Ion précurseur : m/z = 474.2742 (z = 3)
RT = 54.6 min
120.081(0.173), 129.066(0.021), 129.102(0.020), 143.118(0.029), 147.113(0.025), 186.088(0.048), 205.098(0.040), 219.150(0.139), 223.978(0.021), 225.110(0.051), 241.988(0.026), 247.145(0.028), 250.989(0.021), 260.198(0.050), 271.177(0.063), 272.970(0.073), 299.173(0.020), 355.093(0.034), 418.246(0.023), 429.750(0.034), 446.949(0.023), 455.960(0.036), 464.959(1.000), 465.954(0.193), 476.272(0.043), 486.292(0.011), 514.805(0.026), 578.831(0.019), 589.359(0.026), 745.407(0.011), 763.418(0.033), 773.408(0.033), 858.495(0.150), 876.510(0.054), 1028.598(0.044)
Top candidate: VFGAGLLSSISELK (99%)
Modified residues: none | Monoisotopic mass: 1419.7973 Da | Precursor mass error: +2.4 ppm | Protein match: Tryptophan 5-hydroxylase 1 (TPH1, P17752) | Residues: 329-342 | Measured neutral mass: 1419.801 Da
Ions assigned:
120.08 immonium F
129.10 y1-H2O+
147.11 y1+
186.09 internal GAG
219.15 a2+
247.15 b2+
260.20 y2+
299.17 internal GAGL
429.75 y8-H2O++
476.27 y4+
486.29 y9-H2O++
514.81 y10-H2O++
578.83 y12-H2O++
589.36 y5+
745.41 y7-H2O+
763.42 y7+
858.50 y8-H2O+
876.51 y8+
1028.60 y10-H2O+

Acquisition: This sample is of Homo sapiens origin. Digestion was done with trypsin. MS2 fragmentation method: HCD.